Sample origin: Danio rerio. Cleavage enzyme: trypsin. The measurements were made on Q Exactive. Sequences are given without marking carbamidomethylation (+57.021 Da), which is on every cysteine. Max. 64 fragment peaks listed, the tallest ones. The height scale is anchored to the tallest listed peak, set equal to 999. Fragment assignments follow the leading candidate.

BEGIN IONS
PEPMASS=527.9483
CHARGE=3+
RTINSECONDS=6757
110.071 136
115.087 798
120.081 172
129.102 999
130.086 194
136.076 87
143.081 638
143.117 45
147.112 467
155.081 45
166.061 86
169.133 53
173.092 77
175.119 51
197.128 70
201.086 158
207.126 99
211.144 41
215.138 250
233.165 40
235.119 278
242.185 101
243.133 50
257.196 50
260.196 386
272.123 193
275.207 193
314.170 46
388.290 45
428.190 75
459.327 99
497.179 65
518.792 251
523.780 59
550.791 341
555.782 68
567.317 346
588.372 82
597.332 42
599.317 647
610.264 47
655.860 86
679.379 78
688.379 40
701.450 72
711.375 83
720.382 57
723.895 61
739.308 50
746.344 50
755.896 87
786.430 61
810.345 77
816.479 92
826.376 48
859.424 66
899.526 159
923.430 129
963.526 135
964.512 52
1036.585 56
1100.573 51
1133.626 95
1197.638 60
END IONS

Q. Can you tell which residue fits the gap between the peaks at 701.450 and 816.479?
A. The gap comes to 115.029. The residue that fits is aspartate (D), residue mass 115.027.

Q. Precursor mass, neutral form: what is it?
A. The expression (m/z − 1.00728) × 3 evaluates to 1580.823 Da.

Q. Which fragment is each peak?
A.
147.112 y1
275.207 y2
388.290 y3
459.327 y4
588.372 y5
701.450 y6
816.479 y7
1100.573 y9
550.791 y9++
1197.638 y10
599.317 y10++
655.860 y11++
720.382 y12++
755.896 y13++
143.081 b2
272.123 b3
129.102 y1-H2O
130.086 y1-NH3
257.196 y2-H2O
518.792 y9-CH4SO++
1133.626 y10-CH4SO
567.317 y10-CH4SO++
688.379 y12-CH4SO++
711.375 y12-H2O++
723.895 y13-CH4SO++
115.087 a2
173.092 int(AE-CO)
201.086 int(AE)
207.126 int(PH-CO)
211.144 int(LP)
215.138 int(EL-CO)
235.119 int(PH)
242.185 int(LK)
243.133 int(EL)
314.170 int(AEL)
497.179 int(PHM(ox)D)
610.264 int(PHM(ox)DI)
739.308 int(PHM(ox)DIE)
110.071 imm(H)

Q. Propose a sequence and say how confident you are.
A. AAELPHM(ox)DIEALKK
Chance of being right: 0.99

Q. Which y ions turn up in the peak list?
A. y1, y2, y3, y4, y5, y6, y7, y9, y10, y11, y12 and y13.

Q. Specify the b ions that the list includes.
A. b2 and b3.

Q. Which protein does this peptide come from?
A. Large ribosomal subunit protein uL1 (rpl10a, Q6PC69), residues 78 to 91.

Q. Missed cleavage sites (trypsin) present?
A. Yes; the enzyme missed 1, after K13.